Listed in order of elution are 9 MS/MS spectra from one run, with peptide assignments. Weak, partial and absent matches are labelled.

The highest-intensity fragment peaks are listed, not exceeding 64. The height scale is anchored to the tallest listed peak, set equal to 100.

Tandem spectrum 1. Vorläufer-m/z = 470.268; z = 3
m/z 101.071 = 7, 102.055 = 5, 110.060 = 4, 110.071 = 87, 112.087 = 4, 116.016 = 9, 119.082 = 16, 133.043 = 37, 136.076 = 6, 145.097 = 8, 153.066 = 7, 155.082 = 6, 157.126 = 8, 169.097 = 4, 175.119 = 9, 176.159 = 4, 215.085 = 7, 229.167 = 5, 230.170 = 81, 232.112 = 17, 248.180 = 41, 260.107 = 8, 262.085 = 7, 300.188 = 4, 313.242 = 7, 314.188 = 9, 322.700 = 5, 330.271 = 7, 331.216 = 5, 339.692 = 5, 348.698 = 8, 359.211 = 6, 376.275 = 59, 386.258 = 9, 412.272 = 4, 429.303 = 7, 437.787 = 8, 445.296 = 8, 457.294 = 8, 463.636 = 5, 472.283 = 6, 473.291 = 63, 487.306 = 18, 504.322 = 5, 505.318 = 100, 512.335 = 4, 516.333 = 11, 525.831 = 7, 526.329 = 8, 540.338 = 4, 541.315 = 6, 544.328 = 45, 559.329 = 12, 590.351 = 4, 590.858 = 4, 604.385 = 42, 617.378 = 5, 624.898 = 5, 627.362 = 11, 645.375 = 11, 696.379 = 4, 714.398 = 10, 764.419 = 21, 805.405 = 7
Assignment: DK[TMT6plex]ATC[Carbamidomethyl]VEK[TMT6plex] (99%)
Matched intensity: 59%; Protein's organism: Bos taurus; Precursor neutral mass: 1407.782 Da
Fragment assignments: immonium E (102.055), immonium C(cam) (133.043), tag ion (230.170), int C[Carbamidomethyl]V-CO (232.112), int C[Carbamidomethyl]V (260.107), int TC[Carbamidomethyl] (262.085), b4-H2O++ (314.188), y1 (376.275), int K[TMT6plex]A (429.303), a2 (445.296), b2 (473.291), y2-H2O (487.306), y2 (505.318), a3 (516.333), b3 (544.328), y3 (604.385), a4 (617.378), b4-H2O (627.362), b4 (645.375), y4 (764.419), b5 (805.405)

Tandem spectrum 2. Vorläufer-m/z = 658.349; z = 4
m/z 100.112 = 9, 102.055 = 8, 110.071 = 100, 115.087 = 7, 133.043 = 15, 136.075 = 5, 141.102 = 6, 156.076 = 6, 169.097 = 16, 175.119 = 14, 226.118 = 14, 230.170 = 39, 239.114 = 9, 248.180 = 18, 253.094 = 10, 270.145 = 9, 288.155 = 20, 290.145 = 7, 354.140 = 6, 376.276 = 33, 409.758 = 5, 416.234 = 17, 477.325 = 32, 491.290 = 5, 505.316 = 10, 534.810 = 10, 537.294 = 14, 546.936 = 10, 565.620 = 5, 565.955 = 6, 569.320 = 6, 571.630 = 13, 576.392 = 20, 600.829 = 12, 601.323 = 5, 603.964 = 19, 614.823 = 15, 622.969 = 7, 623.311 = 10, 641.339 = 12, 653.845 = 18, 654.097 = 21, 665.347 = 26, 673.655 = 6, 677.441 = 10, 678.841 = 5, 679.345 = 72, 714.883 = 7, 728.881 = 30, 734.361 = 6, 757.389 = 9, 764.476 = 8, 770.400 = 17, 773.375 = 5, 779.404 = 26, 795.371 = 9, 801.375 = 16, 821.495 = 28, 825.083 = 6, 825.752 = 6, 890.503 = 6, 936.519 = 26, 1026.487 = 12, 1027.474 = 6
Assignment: [TMT6plex]-SK[TMT6plex]GSYSC[Carbamidomethyl]EVTHDGSTVTK[TMT6plex] (75%) / something else (25%)
Precursor neutral mass: 2629.367 Da
Fragment assignments: immonium E (102.055), immonium H (110.071), immonium C(cam) (133.043), immonium Y (136.075), tag ion (230.170), int TH (239.114), int HD (253.094), int STV-H2O (270.145), int STV (288.155), int THD (354.140), y1 (376.276), b4++ (409.758), y2 (477.325), b5++ (491.290), b6++ (534.810), y8++ (537.294), b11+++ (565.620), b11+++ isotope (565.955), y3 (576.392), b12+++ (603.964), b7++ (614.823), b13+++ (622.969), parent-H2O++++ (653.845), parent-NH3++++ (654.097), y4 (677.441), b8++ (679.345), b9++ (728.881), y5 (764.476), b10-H2O++ (770.400), y12-NH3++ (773.375), b10++ (779.404), y6 (821.495), y7 (936.519)

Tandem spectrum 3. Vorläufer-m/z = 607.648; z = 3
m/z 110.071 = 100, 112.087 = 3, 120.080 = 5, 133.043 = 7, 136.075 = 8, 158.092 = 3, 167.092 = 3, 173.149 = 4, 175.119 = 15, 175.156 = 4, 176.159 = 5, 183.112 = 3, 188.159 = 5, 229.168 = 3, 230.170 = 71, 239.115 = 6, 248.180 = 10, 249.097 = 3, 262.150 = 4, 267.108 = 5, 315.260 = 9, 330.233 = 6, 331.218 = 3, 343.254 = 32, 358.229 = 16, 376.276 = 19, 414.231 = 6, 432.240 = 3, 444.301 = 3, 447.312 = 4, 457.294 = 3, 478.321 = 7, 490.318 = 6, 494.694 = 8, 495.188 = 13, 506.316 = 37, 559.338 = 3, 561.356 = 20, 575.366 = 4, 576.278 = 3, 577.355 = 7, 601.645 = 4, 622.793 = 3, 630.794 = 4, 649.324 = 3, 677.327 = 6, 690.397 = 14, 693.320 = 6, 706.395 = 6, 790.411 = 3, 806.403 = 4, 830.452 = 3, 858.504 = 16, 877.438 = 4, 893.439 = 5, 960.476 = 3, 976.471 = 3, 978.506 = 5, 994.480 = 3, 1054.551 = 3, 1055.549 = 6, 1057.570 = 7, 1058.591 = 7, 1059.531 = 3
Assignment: [TMT6plex]-W[Oxidation]C[Carbamidomethyl]TISTHEANK[TMT6plex] (65%) / something else (35%)
Precursor neutral mass: 1819.922 Da
Fragment assignments: immonium H (110.071), immonium C(cam) (133.043), tag ion (230.170), y1 (376.276), y5++ (414.231), b1 (432.240), y2 (490.318), y3 (561.356), parent-H2O+++ (601.645), b8++ (630.794), y4 (690.397), b3 (693.320), b4 (806.403), b5 (893.439), b6-H2O (976.471), b6 (994.480)

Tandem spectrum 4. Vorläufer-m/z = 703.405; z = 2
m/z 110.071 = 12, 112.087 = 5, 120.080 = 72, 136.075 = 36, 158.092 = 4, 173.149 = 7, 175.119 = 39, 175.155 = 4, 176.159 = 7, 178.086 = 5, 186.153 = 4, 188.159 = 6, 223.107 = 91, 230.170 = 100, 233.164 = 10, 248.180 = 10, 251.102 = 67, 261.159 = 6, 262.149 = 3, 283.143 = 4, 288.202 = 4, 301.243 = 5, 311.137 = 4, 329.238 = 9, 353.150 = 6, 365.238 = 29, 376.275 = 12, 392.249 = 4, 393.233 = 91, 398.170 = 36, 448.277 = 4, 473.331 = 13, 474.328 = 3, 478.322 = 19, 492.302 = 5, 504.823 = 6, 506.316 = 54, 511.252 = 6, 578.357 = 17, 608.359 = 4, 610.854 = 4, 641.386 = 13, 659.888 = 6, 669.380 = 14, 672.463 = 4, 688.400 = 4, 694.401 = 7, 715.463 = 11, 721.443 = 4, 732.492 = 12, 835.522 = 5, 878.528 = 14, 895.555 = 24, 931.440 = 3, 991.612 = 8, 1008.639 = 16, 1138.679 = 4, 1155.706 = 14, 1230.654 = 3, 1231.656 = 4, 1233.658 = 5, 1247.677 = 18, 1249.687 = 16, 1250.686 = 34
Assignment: SYFLYSK[TMT6plex]LR (99%)
Matched intensity: 59%; Precursor neutral mass: 1404.795 Da
Fragment assignments: immonium R-NH3 (112.087), immonium F (120.080), immonium Y (136.075), y1-NH3 (158.092), y1 (175.119), a2 (223.107), tag ion (230.170), int FL-CO (233.164), b2 (251.102), int FL (261.159), int YF-CO (283.143), y2 (288.202), int YF (311.137), b3 (398.170), y5++ (448.277), y6++ (504.823), b4 (511.252), y7++ (578.357), int YSK[TMT6plex] (608.359), y8++ (659.888), parent-H2O++ (694.401), y4-NH3 (715.463), int LYSK[TMT6plex] (721.443), y4 (732.492), y5-NH3 (878.528), y5 (895.555), y6-NH3 (991.612), y6 (1008.639), y7-NH3 (1138.679), y7 (1155.706)

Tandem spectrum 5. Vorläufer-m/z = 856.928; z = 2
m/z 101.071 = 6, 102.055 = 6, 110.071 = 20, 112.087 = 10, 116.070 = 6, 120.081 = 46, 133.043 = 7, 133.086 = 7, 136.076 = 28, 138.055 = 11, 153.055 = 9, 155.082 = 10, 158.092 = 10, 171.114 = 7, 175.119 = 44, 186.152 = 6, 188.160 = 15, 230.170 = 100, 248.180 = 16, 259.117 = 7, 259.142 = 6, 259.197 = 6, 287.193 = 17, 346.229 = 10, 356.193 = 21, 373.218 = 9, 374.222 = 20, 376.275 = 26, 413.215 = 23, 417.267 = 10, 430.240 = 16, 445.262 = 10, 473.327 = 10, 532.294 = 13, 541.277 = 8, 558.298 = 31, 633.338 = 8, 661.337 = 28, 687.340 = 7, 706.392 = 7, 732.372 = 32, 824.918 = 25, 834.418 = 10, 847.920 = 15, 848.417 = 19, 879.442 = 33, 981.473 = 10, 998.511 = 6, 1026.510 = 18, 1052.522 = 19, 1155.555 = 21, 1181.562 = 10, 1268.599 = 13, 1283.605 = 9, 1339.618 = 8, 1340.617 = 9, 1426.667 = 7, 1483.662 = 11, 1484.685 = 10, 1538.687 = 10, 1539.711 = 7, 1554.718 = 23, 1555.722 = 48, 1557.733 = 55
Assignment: [TMT6plex]-GSASEAFFEQGPTR (99%)
Matched intensity: 66%; Protein's organism: Bos taurus; Precursor neutral mass: 1711.841 Da; Peptide ends: one end was not made by the enzyme
Fragment assignments: immonium Q (101.071), immonium E (102.055), immonium R-NH3 (112.087), immonium F (120.081), int GP (155.082), y1-NH3 (158.092), y1 (175.119), tag ion (230.170), y2-NH3 (259.142), a1 (259.197), b1 (287.193), a2 (346.229), y3-NH3 (356.193), y3 (373.218), b2 (374.222), y4-NH3 (413.215), a3 (417.267), y4 (430.240), b3 (445.262), b4 (532.294), y5-NH3 (541.277), y5 (558.298), a5 (633.338), b5 (661.337), y6 (687.340), b6 (732.372), y7 (834.418), parent-H2O++ (847.920), parent-NH3++ (848.417), b7 (879.442), y8 (981.473), a8 (998.511), b8 (1026.510), y9 (1052.522), b9 (1155.555), y10 (1181.562), y11 (1268.599), b10 (1283.605), y12 (1339.618), b11 (1340.617), y13 (1426.667)

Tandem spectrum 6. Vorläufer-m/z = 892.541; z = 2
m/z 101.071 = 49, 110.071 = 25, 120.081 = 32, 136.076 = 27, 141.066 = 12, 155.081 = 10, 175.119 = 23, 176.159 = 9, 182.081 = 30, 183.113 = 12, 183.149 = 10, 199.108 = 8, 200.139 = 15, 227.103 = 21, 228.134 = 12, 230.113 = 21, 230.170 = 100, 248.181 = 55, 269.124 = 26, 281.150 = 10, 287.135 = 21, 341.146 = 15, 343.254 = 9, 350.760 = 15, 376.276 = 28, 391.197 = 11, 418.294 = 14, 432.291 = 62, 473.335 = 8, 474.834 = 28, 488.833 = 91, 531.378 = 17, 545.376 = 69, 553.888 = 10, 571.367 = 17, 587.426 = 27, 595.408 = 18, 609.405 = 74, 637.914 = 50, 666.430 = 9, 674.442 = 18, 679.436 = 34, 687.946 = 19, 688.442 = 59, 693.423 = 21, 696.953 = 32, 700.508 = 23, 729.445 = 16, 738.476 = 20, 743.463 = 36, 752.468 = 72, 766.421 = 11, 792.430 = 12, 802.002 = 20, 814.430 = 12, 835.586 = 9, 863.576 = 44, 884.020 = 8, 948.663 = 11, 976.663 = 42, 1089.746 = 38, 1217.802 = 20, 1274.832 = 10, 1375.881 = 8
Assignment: [TMT6plex]-K[TMT6plex]LYLIQGTQVY (99%)
Matched intensity: 58%; Protein's organism: Bos taurus; Precursor neutral mass: 1783.067 Da; Peptide ends: one end was not made by the enzyme
Fragment assignments: immonium Q (101.071), immonium Y (136.076), y1 (182.081), int QV-CO (200.139), int QV (228.134), int TQ (230.113), tag ion (230.170), int QGT-H2O (269.124), y2 (281.150), int QGT (287.135), y3-H2O (391.197), b5++ (545.376), b1 (587.426), b6++ (609.405), b7++ (637.914), b8-H2O++ (679.436), b8++ (688.442), b2 (700.508), b9-H2O++ (743.463), b9++ (752.468), b10++ (802.002), a3 (835.586), b3 (863.576), parent-NH3++ (884.020), a4 (948.663), b4 (976.663), b5 (1089.746), b6 (1217.802), b7 (1274.832), b8 (1375.881)

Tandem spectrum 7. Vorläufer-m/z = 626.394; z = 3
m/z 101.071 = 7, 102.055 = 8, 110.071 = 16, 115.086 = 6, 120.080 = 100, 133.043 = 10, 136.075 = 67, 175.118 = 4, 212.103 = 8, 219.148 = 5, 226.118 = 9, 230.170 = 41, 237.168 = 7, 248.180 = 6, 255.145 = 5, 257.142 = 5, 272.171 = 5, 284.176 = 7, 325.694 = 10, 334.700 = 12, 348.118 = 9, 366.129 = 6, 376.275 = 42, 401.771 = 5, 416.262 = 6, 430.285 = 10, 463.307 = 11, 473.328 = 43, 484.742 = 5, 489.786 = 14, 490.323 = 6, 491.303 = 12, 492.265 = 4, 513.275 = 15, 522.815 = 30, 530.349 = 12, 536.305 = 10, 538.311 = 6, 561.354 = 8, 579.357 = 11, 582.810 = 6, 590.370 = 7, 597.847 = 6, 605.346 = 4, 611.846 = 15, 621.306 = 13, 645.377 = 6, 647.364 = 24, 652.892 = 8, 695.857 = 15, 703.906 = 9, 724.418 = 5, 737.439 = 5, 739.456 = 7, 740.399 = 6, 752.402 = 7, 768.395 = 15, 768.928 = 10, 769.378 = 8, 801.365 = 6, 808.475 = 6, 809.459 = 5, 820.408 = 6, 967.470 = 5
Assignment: [TMT6plex]-K[TMT6plex]GWVDLFVPK[TMT6plex] via the M+1 peak (98%)
Matched intensity: 36%; Protein's organism: Bos taurus; Precursor neutral mass: 1876.160 Da (M+1 peak)
Fragment assignments: immonium F (120.080), tag ion (230.170), y2++ (237.168), y1 (376.275), y2 (473.328), b5++ (522.815), b6++ (579.357), y9++ (645.377), b7++ (652.892)

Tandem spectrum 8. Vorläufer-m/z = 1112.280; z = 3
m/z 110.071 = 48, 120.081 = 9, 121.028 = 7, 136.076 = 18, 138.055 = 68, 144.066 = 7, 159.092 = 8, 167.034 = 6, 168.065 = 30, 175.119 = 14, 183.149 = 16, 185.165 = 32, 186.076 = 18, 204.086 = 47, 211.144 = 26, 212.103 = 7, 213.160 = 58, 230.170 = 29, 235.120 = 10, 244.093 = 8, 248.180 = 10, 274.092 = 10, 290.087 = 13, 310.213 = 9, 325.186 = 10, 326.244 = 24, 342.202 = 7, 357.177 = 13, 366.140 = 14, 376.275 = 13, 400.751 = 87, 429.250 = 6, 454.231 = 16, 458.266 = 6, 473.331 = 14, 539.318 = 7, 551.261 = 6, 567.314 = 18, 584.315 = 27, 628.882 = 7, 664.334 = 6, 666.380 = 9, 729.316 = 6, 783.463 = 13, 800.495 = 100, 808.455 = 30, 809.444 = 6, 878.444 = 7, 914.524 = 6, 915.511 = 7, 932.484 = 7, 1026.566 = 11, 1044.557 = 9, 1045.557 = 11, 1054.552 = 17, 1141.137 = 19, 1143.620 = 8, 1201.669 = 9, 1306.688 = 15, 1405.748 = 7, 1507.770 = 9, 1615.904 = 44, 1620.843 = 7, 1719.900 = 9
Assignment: IVLLDESFHPLNELVPLVYVEDPK[TMT6plex]GNR (99%)
Matched intensity: 69%; Protein's organism: Bos taurus; Precursor neutral mass: 3333.818 Da
Fragment assignments: immonium H (110.071), immonium F (120.081), immonium Y (136.076), y1 (175.119), int PL-CO (183.149), a2 (185.165), int PL (211.144), b2 (213.160), tag ion (230.170), int HP (235.120), int NE (244.093), int LVP (310.213), int PLN (325.186), b3 (326.244), int LLD (342.202), int LNE (357.177), y5++ (400.751), int PLNE (454.231), y6++ (458.266), b10-H2O++ (567.314), int PLNELV (666.380), y5-NH3 (783.463), y5 (800.495), y12++ (808.455), y14++ (914.524), y6 (915.511), y7-H2O (1026.566), y7 (1044.557), y7 isotope (1045.557), b9 (1054.552), y18++ (1141.137), y8 (1143.620), b21-H2O++ (1201.669), y9 (1306.688), y10 (1405.748), b13 (1507.770), y12 (1615.904), b14 (1620.843), b15 (1719.900)

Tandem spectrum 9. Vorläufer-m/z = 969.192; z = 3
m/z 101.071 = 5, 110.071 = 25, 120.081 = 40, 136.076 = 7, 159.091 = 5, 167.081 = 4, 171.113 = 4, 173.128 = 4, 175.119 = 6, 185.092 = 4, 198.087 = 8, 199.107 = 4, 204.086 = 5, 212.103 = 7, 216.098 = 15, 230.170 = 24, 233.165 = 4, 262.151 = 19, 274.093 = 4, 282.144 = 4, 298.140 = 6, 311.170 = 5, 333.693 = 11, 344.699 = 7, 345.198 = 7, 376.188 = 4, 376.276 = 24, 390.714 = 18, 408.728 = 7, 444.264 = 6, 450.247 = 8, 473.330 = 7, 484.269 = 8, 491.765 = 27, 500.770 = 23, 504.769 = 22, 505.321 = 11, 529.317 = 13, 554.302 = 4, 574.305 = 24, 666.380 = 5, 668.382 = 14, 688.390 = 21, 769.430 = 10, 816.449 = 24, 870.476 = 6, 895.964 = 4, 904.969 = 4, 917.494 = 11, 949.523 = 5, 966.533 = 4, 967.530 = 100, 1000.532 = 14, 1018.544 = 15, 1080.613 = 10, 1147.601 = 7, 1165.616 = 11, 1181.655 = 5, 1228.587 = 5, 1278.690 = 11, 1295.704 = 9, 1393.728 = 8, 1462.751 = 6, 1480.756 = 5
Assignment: [TMT6plex]-DVMLQTTFLDSINTLP[Oxidation]TTYEK[TMT6plex] via the M+1 peak (90%)
Matched intensity: 39%; Protein's organism: Bos taurus; Precursor neutral mass: 2904.554 Da (M+1 peak)
Fragment assignments: immonium Q (101.071), immonium F (120.081), immonium Y (136.076), tag ion (230.170), b1 (345.198), int FLD (376.188), y1 (376.276), b2 (444.264), y2 (505.321), y3 (668.382), b4 (688.390), y4 (769.430), b5 (816.449), y5 (870.476), b6 (917.494), b7-H2O (1000.532), b7 (1018.544), b8-H2O (1147.601), b8 (1165.616), b9 (1278.690), b10 (1393.728), b11-H2O (1462.751), b11 (1480.756)

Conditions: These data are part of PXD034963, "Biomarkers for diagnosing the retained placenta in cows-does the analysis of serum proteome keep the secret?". Organism of origin: Bos taurus. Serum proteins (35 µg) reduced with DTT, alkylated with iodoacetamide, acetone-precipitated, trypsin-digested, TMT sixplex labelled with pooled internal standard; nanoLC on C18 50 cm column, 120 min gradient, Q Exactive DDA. Experimental condition: material: serum; time: 12-24 h after calving; mixed groups: retained placenta and physiologic puerperium samples plus pooled internal standard. Proteins were subjected to digestion with trypsin. Acquisition instrument: Q Exactive.